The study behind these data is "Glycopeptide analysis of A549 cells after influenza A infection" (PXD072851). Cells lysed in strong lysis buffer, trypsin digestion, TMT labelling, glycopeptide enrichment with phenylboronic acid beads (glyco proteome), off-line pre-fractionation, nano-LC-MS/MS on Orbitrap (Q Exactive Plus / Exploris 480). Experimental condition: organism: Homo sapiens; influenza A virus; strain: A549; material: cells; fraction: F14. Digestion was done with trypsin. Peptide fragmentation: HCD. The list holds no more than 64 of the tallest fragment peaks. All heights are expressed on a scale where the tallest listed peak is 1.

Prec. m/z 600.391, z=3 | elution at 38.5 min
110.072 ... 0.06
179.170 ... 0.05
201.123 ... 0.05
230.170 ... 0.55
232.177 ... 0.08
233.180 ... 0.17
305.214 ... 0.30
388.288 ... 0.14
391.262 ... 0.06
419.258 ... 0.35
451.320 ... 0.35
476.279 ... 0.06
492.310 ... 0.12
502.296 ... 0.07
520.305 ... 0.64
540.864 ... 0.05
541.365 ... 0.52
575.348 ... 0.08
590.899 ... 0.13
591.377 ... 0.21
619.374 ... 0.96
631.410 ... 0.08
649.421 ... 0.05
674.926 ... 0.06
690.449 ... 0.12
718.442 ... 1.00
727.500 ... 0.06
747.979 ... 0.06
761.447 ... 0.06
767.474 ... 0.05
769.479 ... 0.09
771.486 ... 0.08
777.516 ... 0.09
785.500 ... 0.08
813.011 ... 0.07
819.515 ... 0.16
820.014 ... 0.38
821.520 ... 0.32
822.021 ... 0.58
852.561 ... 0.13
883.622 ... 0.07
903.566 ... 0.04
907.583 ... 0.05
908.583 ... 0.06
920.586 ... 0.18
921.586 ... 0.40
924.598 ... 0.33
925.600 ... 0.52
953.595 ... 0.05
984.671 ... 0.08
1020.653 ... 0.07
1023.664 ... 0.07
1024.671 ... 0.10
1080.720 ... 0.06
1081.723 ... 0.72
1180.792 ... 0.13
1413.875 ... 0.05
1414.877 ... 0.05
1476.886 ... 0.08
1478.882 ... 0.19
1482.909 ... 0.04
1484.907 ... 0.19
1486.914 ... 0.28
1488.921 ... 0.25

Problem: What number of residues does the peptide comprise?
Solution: It contains 8 residues.

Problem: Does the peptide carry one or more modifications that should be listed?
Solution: The answer is yes: a TMTpro tag on the N-terminus, a TMTpro tag on K7 and a TMTpro tag on K8.

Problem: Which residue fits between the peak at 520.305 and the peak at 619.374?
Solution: Measured gap 99.069 versus residue mass 99.068: a match to valine (V).

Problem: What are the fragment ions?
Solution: 201.123 (int TV), 305.214 (cleaved tag), 391.262 (a1), 419.258 (b1), 451.320 (y1), 492.310 (a2), 502.296 (b2-H2O), 520.305 (b2), 541.365 (y4^2), 590.899 (y5^2), 591.377 (a3), 619.374 (b3), 631.410 (int PTK[TMTpro]), 674.926 (b7^2), 690.449 (a4), 718.442 (b4), 883.622 (y2), 984.671 (y3), 1081.723 (y4), 1180.792 (y5)

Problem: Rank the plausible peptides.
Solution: [TMTpro]-NTVVPTK[TMTpro]K[TMTpro] 0.99

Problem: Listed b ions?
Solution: b1, b2, b3, b4 and b7.

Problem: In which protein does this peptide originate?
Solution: Endoplasmic reticulum chaperone BiP (HSPA5, P11021, Homo sapiens), residues 440 to 447.